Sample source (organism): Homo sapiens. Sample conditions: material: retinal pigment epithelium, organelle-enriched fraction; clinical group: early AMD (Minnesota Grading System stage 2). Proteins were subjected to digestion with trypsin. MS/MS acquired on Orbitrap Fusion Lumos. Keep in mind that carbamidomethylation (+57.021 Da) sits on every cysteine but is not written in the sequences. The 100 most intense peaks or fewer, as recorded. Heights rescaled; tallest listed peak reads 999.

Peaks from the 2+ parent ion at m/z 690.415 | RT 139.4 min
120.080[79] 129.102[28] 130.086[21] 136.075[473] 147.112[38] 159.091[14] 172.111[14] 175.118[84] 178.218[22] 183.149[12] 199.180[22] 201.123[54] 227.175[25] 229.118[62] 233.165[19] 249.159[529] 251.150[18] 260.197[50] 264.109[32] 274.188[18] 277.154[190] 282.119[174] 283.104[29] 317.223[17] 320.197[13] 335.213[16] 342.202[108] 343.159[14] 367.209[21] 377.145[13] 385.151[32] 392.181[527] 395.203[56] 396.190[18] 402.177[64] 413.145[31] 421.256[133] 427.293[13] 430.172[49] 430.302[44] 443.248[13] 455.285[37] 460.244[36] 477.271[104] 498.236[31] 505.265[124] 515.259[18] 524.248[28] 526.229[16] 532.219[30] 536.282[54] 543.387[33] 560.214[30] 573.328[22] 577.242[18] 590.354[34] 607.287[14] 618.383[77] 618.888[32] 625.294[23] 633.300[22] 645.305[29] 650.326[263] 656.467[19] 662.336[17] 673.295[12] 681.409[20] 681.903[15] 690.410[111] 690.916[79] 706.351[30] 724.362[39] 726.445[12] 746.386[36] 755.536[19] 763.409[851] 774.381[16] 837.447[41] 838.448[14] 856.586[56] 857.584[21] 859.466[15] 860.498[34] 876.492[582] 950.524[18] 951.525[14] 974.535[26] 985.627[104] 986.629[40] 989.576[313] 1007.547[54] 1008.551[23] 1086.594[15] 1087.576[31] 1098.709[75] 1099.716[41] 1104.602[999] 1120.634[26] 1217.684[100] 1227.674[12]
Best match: SGHLETVILGLLK (fairly confident, 90%)
Mods: none
Backbone bonds with an ion: 11 of 12
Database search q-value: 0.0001
Precursor neutral mass: 1378.815 Da
Order not fixed by the main ion series: S1-G2
Explained peaks: y1-18 = 129.10 | y1-17 = 130.09 | y1 = 147.11 | y2 = 260.20 | b3-18 = 264.11 | b3 = 282.12 | a4 = 367.21 | b4 = 395.20 | y4 = 430.30 | b5 = 524.25 | y5 = 543.39 | b6-18 = 607.29 | y11^2 = 618.38 | y11^2 M+1 = 618.89 | b6 = 625.29 | y6 = 656.47 | precursor-18^2 = 681.41 | b7-18 = 706.35 | b7 = 724.36 | y7 = 755.54 | b8 = 837.45 | b8 M+1 = 838.45 | y8 = 856.59 | y8 M+1 = 857.58 | b9 = 950.52 | b9 M+1 = 951.53 | y9 = 985.63 | y9 M+1 = 986.63 | b10 = 1007.55 | b10 M+1 = 1008.55 | y10 = 1098.71 | y10 M+1 = 1099.72 | b11 = 1120.63